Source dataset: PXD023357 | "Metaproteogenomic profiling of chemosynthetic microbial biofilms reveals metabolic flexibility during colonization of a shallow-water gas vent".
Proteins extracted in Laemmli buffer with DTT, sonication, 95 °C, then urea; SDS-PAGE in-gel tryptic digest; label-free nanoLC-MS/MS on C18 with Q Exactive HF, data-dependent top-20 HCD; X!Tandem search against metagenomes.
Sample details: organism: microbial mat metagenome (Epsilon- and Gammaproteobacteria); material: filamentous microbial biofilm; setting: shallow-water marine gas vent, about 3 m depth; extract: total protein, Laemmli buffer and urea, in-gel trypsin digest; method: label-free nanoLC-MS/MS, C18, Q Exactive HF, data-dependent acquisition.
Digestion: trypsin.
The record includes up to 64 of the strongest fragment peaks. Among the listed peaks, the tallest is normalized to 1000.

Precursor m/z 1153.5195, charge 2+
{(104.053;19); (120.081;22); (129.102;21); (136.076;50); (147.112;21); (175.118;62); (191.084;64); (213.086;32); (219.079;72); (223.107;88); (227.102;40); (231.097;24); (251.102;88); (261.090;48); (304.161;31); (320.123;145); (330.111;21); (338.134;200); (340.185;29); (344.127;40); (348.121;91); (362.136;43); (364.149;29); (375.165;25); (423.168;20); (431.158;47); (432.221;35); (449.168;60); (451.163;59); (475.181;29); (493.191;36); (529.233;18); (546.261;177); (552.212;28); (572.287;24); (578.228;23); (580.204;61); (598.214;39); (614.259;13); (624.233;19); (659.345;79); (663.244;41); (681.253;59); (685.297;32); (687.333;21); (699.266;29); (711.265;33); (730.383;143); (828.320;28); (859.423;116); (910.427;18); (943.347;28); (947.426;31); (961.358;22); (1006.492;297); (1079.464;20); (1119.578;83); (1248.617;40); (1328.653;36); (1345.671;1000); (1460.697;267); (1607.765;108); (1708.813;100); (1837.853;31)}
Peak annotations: 104.053 [Imm-M], 120.081 [Imm-F], 136.076 [Imm-Y], 175.118 [y1], 191.084 [internal-SM-CO], 213.086 [internal-DP], 219.079 [internal-SM], 223.107 [a2], 227.102 [internal-PE], 231.097 [internal-ET], 251.102 [b2], 261.090 [internal-ME], 304.161 [y2], 320.123 [b3-H2O], 330.111 [internal-SME-H2O], 338.134 [b3], 340.185 [internal-PEI], 344.127 [internal-MET-H2O], 348.121 [internal-SME], 362.136 [internal-MET], 364.149 [internal-TFD], 432.221 [y3], 449.168 [internal-SMET], 451.163 [b4-H2O], 493.191 [internal-ETFD], 529.233 [y4-NH3], 546.261 [y4], 580.204 [b5-H2O], 598.214 [b5], 659.345 [y5], 681.253 [b6-H2O], 687.333 [internal-PEIFEA], 699.266 [b6], 730.383 [y6], 828.320 [b7-H2O], 859.423 [y7], 910.427 [y15-H2O++], 943.347 [b8-H2O], 961.358 [b8], 1006.492 [y8], 1119.578 [y9], 1248.617 [y10], 1328.653 [y11-NH3], 1345.671 [y11], 1460.697 [y12], 1607.765 [y13], 1708.813 [y14], 1837.853 [y15]
Leading candidate: SYSMETFDPEIFEAINQER (99%)
PTMs: none
Chemical formula: C101H148N24O36S
Precursor mass error: +1.5 ppm
Backbone bonds with an ion: 17 of 18